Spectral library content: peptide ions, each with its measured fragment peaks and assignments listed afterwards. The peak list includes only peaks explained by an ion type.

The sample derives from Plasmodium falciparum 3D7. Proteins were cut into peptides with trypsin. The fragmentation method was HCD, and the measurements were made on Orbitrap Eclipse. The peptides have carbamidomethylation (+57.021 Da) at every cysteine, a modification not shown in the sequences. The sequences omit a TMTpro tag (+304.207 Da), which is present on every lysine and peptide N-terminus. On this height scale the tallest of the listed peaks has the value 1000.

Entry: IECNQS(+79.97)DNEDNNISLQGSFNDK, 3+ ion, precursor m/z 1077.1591
mass=120.081, height=215 <F immonium>
mass=173.128, height=128 <internal IS-CO>
mass=186.087, height=90 <internal QG>
mass=201.123, height=130 <internal IS>
mass=229.093, height=114 <internal NN>
mass=230.077, height=107 <internal DN>
mass=305.214, height=577 <whole tag>
mass=390.303, height=295 <a1>
mass=418.298, height=885 <b1>
mass=451.320, height=1000 <y1>
mass=547.341, height=647 <b2>
mass=566.347, height=399 <y2>
mass=680.390, height=463 <y3>
mass=707.372, height=335 <b3>
mass=821.415, height=531 <b4>
mass=827.458, height=264 <y4>
mass=914.491, height=224 <y5>
mass=949.473, height=261 <b5>
mass=953.501, height=89 <y6-H2O>
mass=971.512, height=674 <y6>
mass=1018.496, height=196 <b6-H3PO4>
mass=1082.547, height=185 <y7-NH3>
mass=1099.570, height=128 <y7>
mass=1133.523, height=230 <b7-H3PO4>
mass=1247.565, height=87 <b8-H3PO4>
mass=1248.563, height=126 <b8-H3PO4 M+1>
mass=1299.686, height=228 <y9>
P(correct): 0.99

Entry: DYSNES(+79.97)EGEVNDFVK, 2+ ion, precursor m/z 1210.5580
mass=136.076, height=92 <Y immonium>
mass=305.215, height=487 <whole tag>
mass=420.242, height=657 <b1>
mass=451.321, height=1000 <y1>
mass=550.389, height=210 <y2>
mass=555.312, height=109 <a2>
mass=583.306, height=199 <b2>
mass=670.339, height=125 <b3>
mass=697.458, height=281 <y3>
mass=756.385, height=83 <a4>
mass=784.381, height=194 <b4>
mass=812.484, height=97 <y4>
mass=885.428, height=70 <a5>
mass=913.424, height=159 <b5>
mass=926.527, height=112 <y5>
mass=982.445, height=76 <b6-H3PO4>
mass=1025.594, height=72 <y6>
mass=1111.488, height=130 <b7-H3PO4>
mass=1161.575, height=65 <p-H3PO4^2>
mass=1297.551, height=139 <b9-H3PO4>
mass=1625.691, height=66 <b12-H3PO4>
P(correct): 0.99

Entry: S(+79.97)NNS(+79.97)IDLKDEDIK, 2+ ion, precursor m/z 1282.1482
mass=305.214, height=869 <whole tag>
mass=451.320, height=1000 <y1>
mass=488.279, height=128 <b2-H3PO4>
mass=564.404, height=577 <y2>
mass=602.322, height=275 <b3-H3PO4>
mass=661.420, height=107 <y3-H2O>
mass=679.431, height=150 <y3>
mass=790.462, height=114 <y4-H2O>
mass=808.473, height=230 <y4>
mass=905.488, height=148 <y5-H2O>
mass=923.499, height=153 <y5>
mass=1468.884, height=89 <y7>
mass=1469.888, height=135 <y7 M+1>
P(correct): 0.99

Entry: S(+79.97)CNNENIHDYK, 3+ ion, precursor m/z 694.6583
mass=110.071, height=1000 <H immonium>
mass=244.093, height=89 <internal NE>
mass=253.093, height=389 <internal HD>
mass=305.215, height=281 <whole tag>
mass=433.739, height=389 <y4^2>
mass=451.321, height=600 <y1>
mass=534.268, height=190 <b2-H3PO4>
mass=614.385, height=890 <y2>
mass=648.311, height=234 <b3-H3PO4>
mass=685.809, height=89 <b9-H3PO4^2>
mass=729.412, height=926 <y3>
mass=762.354, height=219 <b4-H3PO4>
mass=866.471, height=607 <y4>
mass=891.397, height=256 <b5-H3PO4>
mass=1005.439, height=620 <b6-H3PO4>
mass=1103.414, height=104 <b6>
mass=1118.524, height=231 <b7-H3PO4>
P(correct): 0.99